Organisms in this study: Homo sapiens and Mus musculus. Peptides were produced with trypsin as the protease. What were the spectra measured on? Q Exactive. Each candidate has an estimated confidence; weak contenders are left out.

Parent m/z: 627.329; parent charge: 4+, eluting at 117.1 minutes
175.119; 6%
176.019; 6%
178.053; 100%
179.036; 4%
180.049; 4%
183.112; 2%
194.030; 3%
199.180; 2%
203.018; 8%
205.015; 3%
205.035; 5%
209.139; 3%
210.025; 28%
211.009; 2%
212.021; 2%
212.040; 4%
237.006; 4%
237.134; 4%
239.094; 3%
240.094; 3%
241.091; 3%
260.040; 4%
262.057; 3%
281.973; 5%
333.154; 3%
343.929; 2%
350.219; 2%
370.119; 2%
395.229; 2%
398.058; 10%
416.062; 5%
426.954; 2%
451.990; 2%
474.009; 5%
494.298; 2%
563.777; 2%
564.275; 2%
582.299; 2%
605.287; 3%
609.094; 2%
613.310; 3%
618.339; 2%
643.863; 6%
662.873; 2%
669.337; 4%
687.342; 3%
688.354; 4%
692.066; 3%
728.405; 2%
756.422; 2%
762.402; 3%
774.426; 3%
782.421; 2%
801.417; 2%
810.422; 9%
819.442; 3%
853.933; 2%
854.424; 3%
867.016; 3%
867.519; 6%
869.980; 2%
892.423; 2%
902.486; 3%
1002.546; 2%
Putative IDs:
1. HVISYSLSPFEQRAYPHVFTK (good, 90%)
Matched intensity: 13%
Cleavages seen: 9 of 20
Measured neutral mass: 2505.287 Da
Order not shown by the fragments: H1-V2, S4-S6, P9-F10, E11-Y15, P16-H17, F19-K21
Peaks accounted for: y13++ (810.422), b6-H2O+ (669.337), b2+ (237.134), y11++ (688.354), a2+ (209.139), b6+ (687.342), b7-H2O+ (782.421), b5-H2O+ (582.299), y14++ (853.933), y13-H2O++ (801.417), y4+ (494.298), y6+ (728.405), y3+ (395.229), b3+ (350.219)